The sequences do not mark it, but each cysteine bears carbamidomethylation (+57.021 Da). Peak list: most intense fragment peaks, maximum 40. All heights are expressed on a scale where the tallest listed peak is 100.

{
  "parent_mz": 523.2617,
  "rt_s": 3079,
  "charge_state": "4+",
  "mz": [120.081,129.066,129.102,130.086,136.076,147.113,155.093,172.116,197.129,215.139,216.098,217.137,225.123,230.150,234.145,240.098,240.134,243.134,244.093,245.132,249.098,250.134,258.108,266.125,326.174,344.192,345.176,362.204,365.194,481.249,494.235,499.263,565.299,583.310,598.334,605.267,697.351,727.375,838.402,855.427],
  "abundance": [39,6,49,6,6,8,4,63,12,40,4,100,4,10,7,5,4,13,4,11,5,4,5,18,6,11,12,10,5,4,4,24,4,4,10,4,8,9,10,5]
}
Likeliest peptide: MIELTKENFEQEVHQSK
Certainty: 0.99
Calculated mass: 2089.0150 Da
Mass error: +1.3 ppm
Share of listed intensity explained: 81%
Bond coverage: 8 of 16
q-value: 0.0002
Source protein: Thioredoxin (trxA, Q73PQ3)
Residues: 1-17
Fragment annotation:
120.081  F immonium
129.102  y1-H2O
130.086  y1-NH3
147.113  y1
197.129  LT-H2O internal
215.139  LT internal
216.098  QS internal
217.137  a2
225.123  IE-H2O internal
230.150  TK internal
234.145  y2
240.098  EQ-H2O internal
243.134  IE internal
244.093  EN internal
245.132  b2
250.134  y4²⁺
258.108  EQ internal
266.125  HQ internal
344.192  y3-H2O
345.176  y3-NH3
362.204  y3
365.194  VHQ internal
481.249  y4-H2O
494.235  QEVH internal
499.263  y4
598.334  y5
697.351  precursor³⁺
727.375  y6
838.402  y7-NH3
855.427  y7

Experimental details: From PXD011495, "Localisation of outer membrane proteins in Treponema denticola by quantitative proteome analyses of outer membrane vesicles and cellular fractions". Species sampled: Treponema denticola ATCC 35405. Recorded for this sample: strain: ATCC 35405. Protease used: trypsin. Source instrument: Q Exactive.